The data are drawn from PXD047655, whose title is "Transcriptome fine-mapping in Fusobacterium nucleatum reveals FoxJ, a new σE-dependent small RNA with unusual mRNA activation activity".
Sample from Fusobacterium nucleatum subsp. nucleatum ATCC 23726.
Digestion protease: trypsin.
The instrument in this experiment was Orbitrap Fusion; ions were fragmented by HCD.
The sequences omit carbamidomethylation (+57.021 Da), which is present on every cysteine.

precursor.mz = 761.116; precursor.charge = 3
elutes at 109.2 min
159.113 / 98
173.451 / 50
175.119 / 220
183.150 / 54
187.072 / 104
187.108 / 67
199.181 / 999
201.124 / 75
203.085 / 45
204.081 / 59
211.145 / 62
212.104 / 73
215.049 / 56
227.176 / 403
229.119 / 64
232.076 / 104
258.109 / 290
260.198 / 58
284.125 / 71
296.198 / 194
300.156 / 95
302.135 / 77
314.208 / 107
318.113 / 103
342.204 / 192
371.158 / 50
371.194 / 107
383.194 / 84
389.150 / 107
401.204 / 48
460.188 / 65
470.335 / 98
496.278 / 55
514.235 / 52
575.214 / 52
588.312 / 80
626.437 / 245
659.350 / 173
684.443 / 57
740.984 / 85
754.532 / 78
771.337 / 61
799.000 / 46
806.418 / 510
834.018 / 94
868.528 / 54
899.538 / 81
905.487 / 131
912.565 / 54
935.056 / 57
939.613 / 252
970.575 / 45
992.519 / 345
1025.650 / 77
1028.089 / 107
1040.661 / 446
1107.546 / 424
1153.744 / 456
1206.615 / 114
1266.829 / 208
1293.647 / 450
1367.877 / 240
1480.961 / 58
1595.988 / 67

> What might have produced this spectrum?
LIDAAMADLTIITGQKPLLRK (confident, 99%)

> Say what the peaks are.
199.181 -> a2; 1153.744 -> y10; 1040.661 -> y9; 227.176 -> b2; 258.109 -> int DAA; 939.613 -> y8; 626.437 -> y5; 1367.877 -> y12; 1266.829 -> y11; 342.204 -> b3; 371.194 -> int IDAA; 389.150 -> int DAAM; 1028.089 -> y19 2+; 314.208 -> a3; 187.072 -> int DA; 318.113 -> int MAD; 300.156 -> int IDA; 834.018 -> y15 2+; 740.984 -> y13 2+; 899.538 -> y16 2+; 754.532 -> y6; 201.124 -> int ID-CO; 1595.988 -> y14; 229.119 -> int ID; 211.145 -> int PL; 1480.961 -> y13; 684.443 -> y12 2+; 935.056 -> y17 2+; 183.150 -> int PL-CO; 401.204 -> int ADLT; 203.085 -> int AM; 970.575 -> y18 2+

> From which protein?
Large ribosomal subunit protein uL5 (rplE, Q8RIG8), residues 53 to 73.

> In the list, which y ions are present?
y5, y6, y8, y9, y10, y11, y12, y13, y14, y15, y16, y17, y18 and y19.

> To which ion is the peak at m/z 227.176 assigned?
At m/z 227.176 the ion is b2, which denotes the first 2 residues (LI), charge 1+.